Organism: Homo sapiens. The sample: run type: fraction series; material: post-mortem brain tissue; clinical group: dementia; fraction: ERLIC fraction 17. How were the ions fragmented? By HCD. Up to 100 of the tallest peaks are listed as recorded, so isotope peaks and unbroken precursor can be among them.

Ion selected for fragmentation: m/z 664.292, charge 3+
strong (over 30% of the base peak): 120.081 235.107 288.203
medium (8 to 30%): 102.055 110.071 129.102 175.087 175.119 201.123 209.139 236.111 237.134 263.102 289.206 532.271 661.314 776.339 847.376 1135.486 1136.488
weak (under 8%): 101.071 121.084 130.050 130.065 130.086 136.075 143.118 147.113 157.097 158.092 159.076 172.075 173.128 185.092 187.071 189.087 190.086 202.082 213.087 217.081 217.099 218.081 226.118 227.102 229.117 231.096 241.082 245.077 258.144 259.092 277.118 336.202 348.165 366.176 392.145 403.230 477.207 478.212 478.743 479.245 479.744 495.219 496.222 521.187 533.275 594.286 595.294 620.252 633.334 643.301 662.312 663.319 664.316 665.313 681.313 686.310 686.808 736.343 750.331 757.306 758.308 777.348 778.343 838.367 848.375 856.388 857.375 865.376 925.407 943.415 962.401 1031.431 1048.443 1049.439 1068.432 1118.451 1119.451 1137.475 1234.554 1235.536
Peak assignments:
102.055,immonium E
110.071,immonium H
120.081,immonium F
121.084,immonium F isotope
158.092,y1-NH3
159.076,int. AD-CO
175.119,y1
187.071,int. AD
201.123,int. EV-CO
202.082,int. SN
209.139,int. VH-CO
217.081,int. DE-CO
229.117,int. EV
231.096,int. EE-CO
235.107,a2
236.111,a2 isotope
237.134,int. VH
241.082,int. EE-H2O
245.077,int. DE
259.092,int. EE
263.102,b2
277.118,int. FE
288.203,y2
289.206,y2 isotope
336.202,int. VHV
348.165,int. EVH-H2O
366.176,int. EVH
392.145,b3
403.230,y3
495.219,int. EEVH
496.222,int. EEVH isotope
521.187,b4
532.271,y4
533.275,y4 isotope
620.252,b5
643.301,y5-H2O
661.314,y5
662.312,y5 isotope
663.319,y5 2nd isotope
686.310,y12++
686.808,y12++ isotope
776.339,y6
777.348,y6 isotope
838.367,b7-H2O
847.376,y7
848.375,y7 isotope
856.388,b7
925.407,b8-H2O
943.415,b8
1031.431,y9-NH3
1048.443,y9
1049.439,y9 isotope
1118.451,y10-NH3
1119.451,y10-NH3 isotope
1135.486,y10
1136.488,y10 isotope
1234.554,y11
Best hit: DFEEVHVSSNADEEDIR
Certainty: high, 99%
Modifications: none | Elemental formula: C82H123N23O35 | Cleavages seen: 14 of 16 | Protein match: Isocitrate dehydrogenase [NAD] subunit gamma, mitochondrial (IDH3G, P51553) | Protein's organism: Homo sapiens | Order not fixed by the main ion series: D1-F2, S9-N10